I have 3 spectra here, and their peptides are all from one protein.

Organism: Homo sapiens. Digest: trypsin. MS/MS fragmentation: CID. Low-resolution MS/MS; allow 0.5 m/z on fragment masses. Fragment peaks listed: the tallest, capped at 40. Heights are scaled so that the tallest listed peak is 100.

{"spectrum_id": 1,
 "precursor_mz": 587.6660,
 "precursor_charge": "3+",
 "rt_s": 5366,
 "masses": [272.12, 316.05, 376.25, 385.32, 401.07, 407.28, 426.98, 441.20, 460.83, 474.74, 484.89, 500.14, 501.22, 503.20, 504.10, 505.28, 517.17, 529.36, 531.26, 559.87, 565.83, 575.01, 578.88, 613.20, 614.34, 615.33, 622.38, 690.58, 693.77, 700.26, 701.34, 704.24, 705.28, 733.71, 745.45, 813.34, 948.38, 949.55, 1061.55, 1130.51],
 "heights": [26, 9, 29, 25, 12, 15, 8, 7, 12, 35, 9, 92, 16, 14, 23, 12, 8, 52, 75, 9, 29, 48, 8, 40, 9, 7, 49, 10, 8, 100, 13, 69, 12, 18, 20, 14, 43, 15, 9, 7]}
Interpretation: (tmt)-MTIEPFISLDLPR
Confidence: near certain
Fragment assignments: 272.12 -> y(2) | 401.07 -> b(5)^2+ | 407.28 -> y(7)^2+ | 474.74 -> b(6)^2+ | 500.14 -> y(4) | 501.22 -> y(4) isotope | 529.36 -> y(9)^2+ | 531.26 -> b(7)^2+ | 565.83 -> b(8)-H2O^2+ | 575.01 -> b(8)^2+ | 613.20 -> y(5) | 614.34 -> y(5) isotope | 622.38 -> b(9)-H2O^2+ | 700.26 -> y(6) | 701.34 -> y(6) isotope | 704.24 -> b(4) | 705.28 -> b(4) isotope | 745.45 -> b(11)^2+ | 813.34 -> y(7) | 948.38 -> b(6) | 949.55 -> b(6) isotope | 1061.55 -> b(7) | 1130.51 -> b(8)-H2O

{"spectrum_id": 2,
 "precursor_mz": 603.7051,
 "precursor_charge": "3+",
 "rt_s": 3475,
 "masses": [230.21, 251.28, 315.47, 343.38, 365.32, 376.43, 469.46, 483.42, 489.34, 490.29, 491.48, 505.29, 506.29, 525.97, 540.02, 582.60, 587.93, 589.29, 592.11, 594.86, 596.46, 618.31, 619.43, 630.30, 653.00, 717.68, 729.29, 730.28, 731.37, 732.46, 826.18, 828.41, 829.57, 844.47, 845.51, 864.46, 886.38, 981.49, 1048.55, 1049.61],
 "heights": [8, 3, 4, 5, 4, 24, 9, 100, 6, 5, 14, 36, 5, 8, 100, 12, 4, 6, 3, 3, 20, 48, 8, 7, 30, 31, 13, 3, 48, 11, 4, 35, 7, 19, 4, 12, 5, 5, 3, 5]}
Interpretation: (tmt)-NTGQVVHLLLEK(tmt)
Confidence: near certain
Fragment assignments: 483.42 -> b(7)^2+ | 491.48 -> y(6)^2+ | 505.29 -> y(2) | 506.29 -> y(2) isotope | 540.02 -> b(8)^2+ | 596.46 -> b(9)^2+ | 618.31 -> y(3) | 619.43 -> y(3) isotope | 630.30 -> b(4) | 653.00 -> b(10)^2+ | 717.68 -> b(11)^2+ | 729.29 -> b(5) | 730.28 -> b(5) isotope | 731.37 -> y(4) | 732.46 -> y(4) isotope | 828.41 -> b(6) | 829.57 -> b(6) isotope | 844.47 -> y(5) | 845.51 -> y(5) isotope | 981.49 -> y(6)

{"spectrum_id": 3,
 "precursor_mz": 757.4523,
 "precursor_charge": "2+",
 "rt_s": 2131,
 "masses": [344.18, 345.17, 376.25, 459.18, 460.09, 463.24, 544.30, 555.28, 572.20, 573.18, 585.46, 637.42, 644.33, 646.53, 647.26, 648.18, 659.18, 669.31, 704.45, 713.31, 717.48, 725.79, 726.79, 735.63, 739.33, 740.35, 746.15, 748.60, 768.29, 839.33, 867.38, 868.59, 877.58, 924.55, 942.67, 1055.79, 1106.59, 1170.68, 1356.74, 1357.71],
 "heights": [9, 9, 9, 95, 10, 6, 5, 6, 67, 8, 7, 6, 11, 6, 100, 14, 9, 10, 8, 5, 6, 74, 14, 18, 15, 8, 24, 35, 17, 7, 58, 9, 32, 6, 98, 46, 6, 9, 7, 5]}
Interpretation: (tmt)-NDLPVVPSSK(tmt)
Confidence: near certain
Fragment assignments: 344.18 -> b(1) | 376.25 -> y(1) | 459.18 -> b(2) | 460.09 -> b(2) isotope | 463.24 -> y(2) | 544.30 -> a(3) | 555.28 -> b(3)-NH3 | 572.20 -> b(3) | 573.18 -> b(3) isotope | 647.26 -> y(4) | 648.18 -> y(4) isotope | 669.31 -> b(4) | 746.15 -> y(5) | 748.60 -> p-H2O^2+ | 768.29 -> b(5) | 839.33 -> a(6) | 867.38 -> b(6) | 924.55 -> y(7)-H2O | 942.67 -> y(7) | 1055.79 -> y(8) | 1170.68 -> y(9)

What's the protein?
Tyrosine-protein phosphatase non-receptor type 13 (PTPN13, Q12923).